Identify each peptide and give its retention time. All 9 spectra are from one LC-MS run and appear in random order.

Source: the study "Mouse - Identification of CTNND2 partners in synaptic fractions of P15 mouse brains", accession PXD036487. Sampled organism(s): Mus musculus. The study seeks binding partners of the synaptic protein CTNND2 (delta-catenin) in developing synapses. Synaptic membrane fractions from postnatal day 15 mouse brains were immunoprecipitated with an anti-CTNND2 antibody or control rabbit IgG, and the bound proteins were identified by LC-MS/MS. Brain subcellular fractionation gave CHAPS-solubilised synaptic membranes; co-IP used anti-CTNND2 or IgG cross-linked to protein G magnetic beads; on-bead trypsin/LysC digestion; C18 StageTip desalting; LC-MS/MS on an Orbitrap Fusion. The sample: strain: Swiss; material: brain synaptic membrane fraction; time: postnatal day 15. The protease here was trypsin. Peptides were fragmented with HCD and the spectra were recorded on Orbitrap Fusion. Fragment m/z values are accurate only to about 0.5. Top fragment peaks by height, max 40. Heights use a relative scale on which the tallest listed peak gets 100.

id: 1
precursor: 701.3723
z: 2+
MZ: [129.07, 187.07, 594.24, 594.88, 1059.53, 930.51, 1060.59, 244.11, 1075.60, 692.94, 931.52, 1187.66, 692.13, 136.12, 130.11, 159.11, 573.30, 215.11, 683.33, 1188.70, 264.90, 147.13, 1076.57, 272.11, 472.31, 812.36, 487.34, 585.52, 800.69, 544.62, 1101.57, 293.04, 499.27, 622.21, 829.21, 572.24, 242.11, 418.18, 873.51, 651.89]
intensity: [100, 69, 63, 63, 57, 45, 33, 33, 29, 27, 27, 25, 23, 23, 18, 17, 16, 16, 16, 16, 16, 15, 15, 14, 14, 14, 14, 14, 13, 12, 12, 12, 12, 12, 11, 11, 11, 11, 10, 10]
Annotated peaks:
| m/z | ion |
|---|---|
| 147.13 | y1 |
| 244.11 | y2 |
| 418.18 | y4 |
| 930.51 | y8 |
| 1059.53 | y9 |
| 1187.66 | y10 |
| 594.24 | y10 2+ |
| 215.11 | b2 |
| 472.31 | b4 |
| 573.30 | b5 |
| 129.07 | y1-H2O |
| 812.36 | y7-NH3 |
| 187.07 | a2 |
| 683.33 | y6-H2O or b6-H2O |
| 159.11 | W immonium |
| 931.52 | y8 13C |
| 1060.59 | y9 13C |
| 1188.70 | y10 13C |
Match: TLKETQPWSSPK
Estimated probability: 0.99
RT: 22.4 min

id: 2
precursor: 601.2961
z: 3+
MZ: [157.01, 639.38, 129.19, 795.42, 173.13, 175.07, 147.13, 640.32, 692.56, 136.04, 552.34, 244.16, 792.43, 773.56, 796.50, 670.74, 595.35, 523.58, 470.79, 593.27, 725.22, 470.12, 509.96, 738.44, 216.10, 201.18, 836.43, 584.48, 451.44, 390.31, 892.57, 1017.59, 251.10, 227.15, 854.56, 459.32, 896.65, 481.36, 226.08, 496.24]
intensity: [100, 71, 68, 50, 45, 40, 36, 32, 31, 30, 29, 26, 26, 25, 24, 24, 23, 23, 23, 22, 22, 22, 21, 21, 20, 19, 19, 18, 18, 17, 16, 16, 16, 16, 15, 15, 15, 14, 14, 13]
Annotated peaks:
| m/z | ion |
|---|---|
| 175.07 | y1 |
| 552.34 | y4 |
| 639.38 | y5 |
| 738.44 | y6 |
| 795.42 | y7 |
| 896.65 | y8 |
| 244.16 | b2 |
| 173.13 | b3 2+ |
| 593.27 | b5 |
| 792.43 | b7 |
| 227.15 | b2-NH3 |
| 216.10 | a2 |
| 226.08 | b2-H2O or y3 2+ |
| 595.35 | p-H2O 3+ |
| 136.04 | Y immonium |
| 640.32 | y5 13C |
| 796.50 | y7 13C |
Match: KDTM(+15.99)TAQNTGVSTLYR
Estimated probability: 0.99
RT: 33.3 min

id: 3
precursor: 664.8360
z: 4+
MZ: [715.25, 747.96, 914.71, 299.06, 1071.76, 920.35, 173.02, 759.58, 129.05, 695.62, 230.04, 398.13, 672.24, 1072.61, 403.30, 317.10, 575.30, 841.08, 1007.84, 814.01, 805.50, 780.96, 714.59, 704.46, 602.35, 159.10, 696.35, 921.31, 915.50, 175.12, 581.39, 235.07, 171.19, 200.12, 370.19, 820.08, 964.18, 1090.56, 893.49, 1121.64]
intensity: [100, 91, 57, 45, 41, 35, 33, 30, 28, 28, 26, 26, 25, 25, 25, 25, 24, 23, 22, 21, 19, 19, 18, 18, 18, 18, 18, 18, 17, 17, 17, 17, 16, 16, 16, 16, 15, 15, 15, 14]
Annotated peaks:
| m/z | ion |
|---|---|
| 175.12 | y1 |
| 575.30 | y5 |
| 704.46 | y6 |
| 805.50 | y7 |
| 403.30 | y7 2+ |
| 920.35 | y8 |
| 1090.56 | y10 |
| 581.39 | y11 2+ |
| 759.58 | y14 2+ |
| 841.08 | y15 2+ |
| 914.71 | y16 2+ |
| 964.18 | y17 2+ |
| 1007.84 | y18 2+ |
| 672.24 | y18 3+ |
| 1071.76 | y20 2+ |
| 747.96 | y21 3+ |
| 780.96 | y22 3+ |
| 173.02 | b2 |
| 230.04 | b3 |
| 317.10 | b4 |
| 159.10 | b4 2+ |
| 299.06 | b4-H2O |
| 398.13 | b5-H2O |
| 695.62 | y13 2+ or y19 3+ |
| 921.31 | y8 13C |
Match: DGGSVVGASVFYKDIAGLDTEGSKQR
Estimated probability: 0.99
RT: 71.9 min

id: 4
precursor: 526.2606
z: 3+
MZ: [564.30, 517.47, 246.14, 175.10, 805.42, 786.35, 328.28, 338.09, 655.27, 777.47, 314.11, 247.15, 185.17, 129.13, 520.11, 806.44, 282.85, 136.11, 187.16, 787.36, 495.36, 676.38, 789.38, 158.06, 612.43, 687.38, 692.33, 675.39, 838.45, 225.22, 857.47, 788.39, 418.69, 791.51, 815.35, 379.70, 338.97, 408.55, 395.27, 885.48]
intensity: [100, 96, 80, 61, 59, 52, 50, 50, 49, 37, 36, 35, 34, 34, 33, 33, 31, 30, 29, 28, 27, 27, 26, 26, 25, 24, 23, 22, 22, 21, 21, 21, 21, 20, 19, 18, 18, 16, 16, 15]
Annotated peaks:
| m/z | ion |
|---|---|
| 175.10 | y1 |
| 338.09 | y2 |
| 564.30 | y4 |
| 282.85 | y4 2+ |
| 692.33 | y5 |
| 791.51 | y6 |
| 395.27 | b3 |
| 655.27 | b5 |
| 328.28 | b5 2+ |
| 786.35 | b6 |
| 885.48 | b7 |
| 158.06 | y1-NH3 |
| 675.39 | y5-NH3 |
| 129.13 | a1 |
| 136.11 | Y immonium |
| 787.36 | b6 13C |
Match: RHTPYMVQPEYR
Estimated probability: 0.99
RT: 20.3 min

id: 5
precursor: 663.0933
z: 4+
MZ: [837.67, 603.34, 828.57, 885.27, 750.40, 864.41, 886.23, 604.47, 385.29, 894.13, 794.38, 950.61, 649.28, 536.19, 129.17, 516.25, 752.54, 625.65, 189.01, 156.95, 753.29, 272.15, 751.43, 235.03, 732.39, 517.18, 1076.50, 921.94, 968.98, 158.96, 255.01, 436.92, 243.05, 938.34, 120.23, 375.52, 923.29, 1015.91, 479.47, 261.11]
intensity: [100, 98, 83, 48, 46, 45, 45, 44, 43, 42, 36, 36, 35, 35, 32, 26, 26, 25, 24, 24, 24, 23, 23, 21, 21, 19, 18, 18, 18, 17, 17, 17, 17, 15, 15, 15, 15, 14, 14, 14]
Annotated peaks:
| m/z | ion |
|---|---|
| 272.15 | y2 |
| 385.29 | y3 |
| 516.25 | y4 |
| 603.34 | y5 |
| 750.40 | y6 |
| 536.19 | b5 |
| 649.28 | b6 |
| 794.38 | b14 2+ |
| 837.67 | b15 2+ |
| 894.13 | b16 2+ |
| 950.61 | b17 2+ |
| 732.39 | y6-H2O |
| 828.57 | b15-H2O 2+ |
| 120.23 | F immonium |
| 604.47 | y5 13C |
| 751.43 | y6 13C |
Match: SVIHVLPDEVEHCQSILFSMLPR
Estimated probability: 0.99
RT: 102.3 min

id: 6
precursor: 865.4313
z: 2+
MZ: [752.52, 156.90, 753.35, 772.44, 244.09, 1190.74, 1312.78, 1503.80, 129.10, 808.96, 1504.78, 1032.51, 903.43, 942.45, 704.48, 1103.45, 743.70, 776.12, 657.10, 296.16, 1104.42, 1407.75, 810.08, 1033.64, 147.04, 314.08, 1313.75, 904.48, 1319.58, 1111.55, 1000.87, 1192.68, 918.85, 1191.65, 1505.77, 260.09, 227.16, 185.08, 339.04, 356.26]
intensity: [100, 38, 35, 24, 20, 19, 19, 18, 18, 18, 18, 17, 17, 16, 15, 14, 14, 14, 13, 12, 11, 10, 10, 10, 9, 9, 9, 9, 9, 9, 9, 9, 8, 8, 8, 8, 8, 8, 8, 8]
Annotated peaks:
| m/z | ion |
|---|---|
| 147.04 | y1 |
| 244.09 | y2 |
| 772.44 | y6 |
| 903.43 | y7 |
| 1032.51 | y8 |
| 1103.45 | y9 |
| 1190.74 | y10 |
| 1319.58 | y11 |
| 1503.80 | y13 |
| 752.52 | y13 2+ |
| 808.96 | y14 2+ |
| 129.10 | y1-H2O |
| 296.16 | a3 |
| 904.48 | y7 13C |
| 1033.64 | y8 13C |
| 1104.42 | y9 13C |
| 1191.65 | y10 13C |
| 1504.78 | y13 13C |
Match: (+42.01)-ALPSESAEMPRQFPK
Estimated probability: 0.99
RT: 61.1 min

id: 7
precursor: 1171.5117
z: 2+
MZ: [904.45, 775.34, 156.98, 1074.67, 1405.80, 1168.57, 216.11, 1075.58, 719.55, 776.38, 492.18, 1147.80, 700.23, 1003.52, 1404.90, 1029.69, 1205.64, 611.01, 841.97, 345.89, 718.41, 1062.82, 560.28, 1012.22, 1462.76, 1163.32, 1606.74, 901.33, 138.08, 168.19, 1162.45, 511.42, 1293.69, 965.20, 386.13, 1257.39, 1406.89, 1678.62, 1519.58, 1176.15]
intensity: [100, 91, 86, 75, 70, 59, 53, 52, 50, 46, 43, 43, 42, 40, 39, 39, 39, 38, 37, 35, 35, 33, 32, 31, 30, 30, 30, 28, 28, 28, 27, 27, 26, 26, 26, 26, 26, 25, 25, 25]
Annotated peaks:
| m/z | ion |
|---|---|
| 492.18 | y4 |
| 718.41 | y6 |
| 775.34 | y7 |
| 904.45 | y8 |
| 1003.52 | y9 |
| 1074.67 | y10 |
| 1205.64 | y11 |
| 1405.80 | y13 |
| 1462.76 | y14 |
| 1519.58 | y15 |
| 1606.74 | y16 |
| 216.11 | b2 |
| 386.13 | b4-H2O |
| 560.28 | b6-H2O |
| 1162.45 | p-H2O 2+ |
| 776.38 | y7 13C |
| 1075.58 | y10 13C |
| 1406.89 | y13 13C |
Match: NTSTSSSASGGLSMAVEGPEGMER
Estimated probability: 0.99
RT: 55.7 min

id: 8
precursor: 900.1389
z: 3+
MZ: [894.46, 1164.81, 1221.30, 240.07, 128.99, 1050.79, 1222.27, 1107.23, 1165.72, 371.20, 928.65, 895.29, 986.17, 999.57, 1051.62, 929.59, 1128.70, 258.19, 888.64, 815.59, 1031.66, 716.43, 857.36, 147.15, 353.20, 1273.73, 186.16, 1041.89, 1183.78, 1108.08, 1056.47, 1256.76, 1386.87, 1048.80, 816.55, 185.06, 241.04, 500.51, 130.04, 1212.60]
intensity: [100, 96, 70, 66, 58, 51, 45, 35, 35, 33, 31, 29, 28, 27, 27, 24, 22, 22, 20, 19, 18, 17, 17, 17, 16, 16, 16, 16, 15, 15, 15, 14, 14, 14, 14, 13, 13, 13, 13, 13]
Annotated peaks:
| m/z | ion |
|---|---|
| 147.15 | y1 |
| 716.43 | y5 |
| 815.59 | y6 |
| 928.65 | y7 |
| 999.57 | y8 |
| 500.51 | y8 2+ |
| 1128.70 | y9 |
| 1256.76 | y10 |
| 986.17 | y16 2+ |
| 1050.79 | y17 2+ |
| 1107.23 | y18 2+ |
| 1164.81 | y19 2+ |
| 1221.30 | y20 2+ |
| 857.36 | y21 3+ |
| 258.19 | b2 |
| 371.20 | b3 |
| 186.16 | b3 2+ |
| 1056.47 | b9 |
| 1183.78 | b20 2+ |
| 240.07 | b2-H2O |
| 353.20 | b3-H2O |
| 894.46 | p-H2O 3+ |
Match: EKIDLENTLEQEQEALVNRLWK
Estimated probability: 0.99
RT: 90.8 min

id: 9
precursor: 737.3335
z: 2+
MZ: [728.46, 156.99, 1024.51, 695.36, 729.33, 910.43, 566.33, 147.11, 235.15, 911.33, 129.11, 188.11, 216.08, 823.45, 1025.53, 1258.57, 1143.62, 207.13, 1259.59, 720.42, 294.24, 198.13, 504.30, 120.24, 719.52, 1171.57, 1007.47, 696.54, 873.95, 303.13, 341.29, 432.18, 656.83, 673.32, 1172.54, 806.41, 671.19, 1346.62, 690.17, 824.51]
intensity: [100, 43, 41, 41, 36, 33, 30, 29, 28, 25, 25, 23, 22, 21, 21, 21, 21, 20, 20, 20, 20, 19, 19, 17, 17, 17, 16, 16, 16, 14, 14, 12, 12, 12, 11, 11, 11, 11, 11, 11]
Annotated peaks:
| m/z | ion |
|---|---|
| 147.11 | y1 |
| 294.24 | y2 |
| 566.33 | y5 |
| 695.36 | y6 |
| 823.45 | y7 |
| 910.43 | y8 |
| 1024.51 | y9 |
| 1171.57 | y10 |
| 1258.57 | y11 |
| 673.32 | y12 2+ |
| 216.08 | b2 |
| 303.13 | b3 |
| 129.11 | y1-H2O |
| 806.41 | y7-NH3 |
| 1007.47 | y9-NH3 |
| 198.13 | b2-H2O |
| 432.18 | b4-H2O |
| 188.11 | a2 |
| 728.46 | p-H2O 2+ |
| 120.24 | F immonium |
| 696.54 | y6 13C |
| 824.51 | y7 13C |
| 1025.53 | y9 13C |
| 1172.54 | y10 13C |
| 1259.59 | y11 13C |
Match: QSSFNSQEGNTFK
Estimated probability: 0.99
RT: 24.0 min